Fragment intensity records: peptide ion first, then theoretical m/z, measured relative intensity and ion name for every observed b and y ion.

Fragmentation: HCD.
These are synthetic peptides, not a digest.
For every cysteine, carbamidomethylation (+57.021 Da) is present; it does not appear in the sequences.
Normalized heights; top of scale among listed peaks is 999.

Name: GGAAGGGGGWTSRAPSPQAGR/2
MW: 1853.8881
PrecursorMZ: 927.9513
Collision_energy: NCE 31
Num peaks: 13
175.119 494 y(1)
186.087 206 b(3)
513.776 142 y(10)^2+
528.289 439 y(5)
685.850 132 y(13)^2+
712.374 999 y(7)
771.382 130 y(16)^2+
783.411 553 y(8)
799.893 147 y(17)^2+
840.896 146 b(20)^2+
1072.492 240 b(13)
1143.529 255 b(14)
1327.614 462 b(16)

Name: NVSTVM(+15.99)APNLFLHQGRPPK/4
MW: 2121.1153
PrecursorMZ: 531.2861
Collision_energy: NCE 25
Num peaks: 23
147.113 63 y(1)
171.113 43 y(3)^2+
214.119 188 b(2)
228.138 212 y(6)^3+
341.218 42 y(3)
466.775 29 y(8)^2+
468.602 341 y(12)^3+
492.281 67 y(13)^3+
501.267 60 b(5)
540.309 68 y(9)^2+
541.293 70 y(14)^3+
554.341 32 y(5)
574.315 199 y(15)^3+
607.998 46 y(16)^3+
626.993 83 b(17)^3+
637.009 205 y(17)^3+
648.302 92 b(6)
653.873 95 y(11)^2+
702.399 999 y(12)^2+
719.339 28 b(7)
737.917 454 y(13)^2+
811.435 417 y(14)^2+
860.969 106 y(15)^2+

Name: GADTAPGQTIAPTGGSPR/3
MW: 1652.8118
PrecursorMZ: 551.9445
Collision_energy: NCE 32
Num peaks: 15
129.066 248 b(2)
175.119 48 y(1)
244.093 202 b(3)
272.172 49 y(2)
336.177 512 y(7)^2+
345.140 128 b(4)
371.696 58 y(8)^2+
416.178 119 b(5)
473.247 309 y(5)
574.294 284 y(6)
619.828 23 y(13)^2+
655.347 26 y(14)^2+
671.347 999 y(7)
742.384 554 y(8)
855.468 64 y(9)

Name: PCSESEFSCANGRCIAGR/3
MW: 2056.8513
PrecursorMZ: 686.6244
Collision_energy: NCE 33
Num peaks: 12
175.119 120 y(1)
232.140 86 y(2)
258.091 232 b(2)
345.123 21 b(3)
576.292 28 y(5)
611.282 97 y(11)^2+
684.817 227 y(12)^2+
749.338 113 y(13)^2+
792.854 474 y(14)^2+
857.375 216 y(15)^2+
900.891 999 y(16)^2+
980.907 723 y(17)^2+

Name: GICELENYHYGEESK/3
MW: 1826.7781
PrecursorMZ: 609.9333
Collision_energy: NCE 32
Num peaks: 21
147.113 203 y(1)
171.113 400 b(2)
234.145 687 y(2)
331.143 228 b(3)
363.187 141 y(3)
425.190 125 y(7)^2+
460.186 61 b(4)
492.230 60 y(4)
506.722 96 y(8)^2+
549.251 445 y(5)
563.744 336 y(9)^2+
628.265 426 y(10)^2+
684.807 999 y(11)^2+
712.315 647 y(6)
749.328 398 y(12)^2+
829.344 974 y(13)^2+
849.374 506 y(7)
1012.437 204 y(8)
1126.480 304 y(9)
1255.523 246 y(10)
1368.607 168 y(11)

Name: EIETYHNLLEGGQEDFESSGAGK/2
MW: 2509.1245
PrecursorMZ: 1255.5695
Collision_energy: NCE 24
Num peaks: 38
204.134 92 y(2)
275.171 175 y(3)
332.193 361 y(4)
419.225 230 y(5)
506.257 526 y(6)
635.299 357 y(7)
636.288 65 b(5)
773.346 483 b(6)
782.368 631 y(8)
869.400 99 y(17)^2+
887.389 388 b(7)
897.395 261 y(9)
937.929 434 y(18)^2+
938.423 427 b(16)^2+
1000.473 505 b(8)
1019.461 122 y(19)^2+
1026.438 193 y(10)
1069.985 398 y(20)^2+
1113.557 502 b(9)
1134.506 224 y(21)^2+
1154.006 108 b(21)^2+
1154.496 178 y(11)
1182.517 75 b(22)^2+
1191.048 190 y(22)^2+
1211.517 171 y(12)
1242.600 753 b(10)
1268.539 999 y(13)
1299.622 190 b(11)
1356.643 86 b(12)
1397.582 620 y(14)
1484.702 120 b(13)
1510.666 454 y(15)
1613.744 104 b(14)
1623.750 177 y(16)
1728.771 215 b(15)
1737.793 291 y(17)
1874.852 106 y(18)
1875.840 195 b(16)

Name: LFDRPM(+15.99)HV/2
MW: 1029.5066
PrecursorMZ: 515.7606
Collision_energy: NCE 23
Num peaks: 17
118.086 117 y(1)
255.145 168 y(2)
261.160 125 b(2)
328.171 119 y(5)^2+
376.187 79 b(3)
385.684 50 y(6)^2+
388.692 29 b(6)^2+
402.181 14 y(3)
457.221 999 b(7)^2+
459.219 240 y(7)^2+
499.233 95 y(4)
532.288 109 b(4)
655.334 109 y(5)
770.361 389 y(6)
776.376 286 b(6)
913.435 200 b(7)
917.430 138 y(7)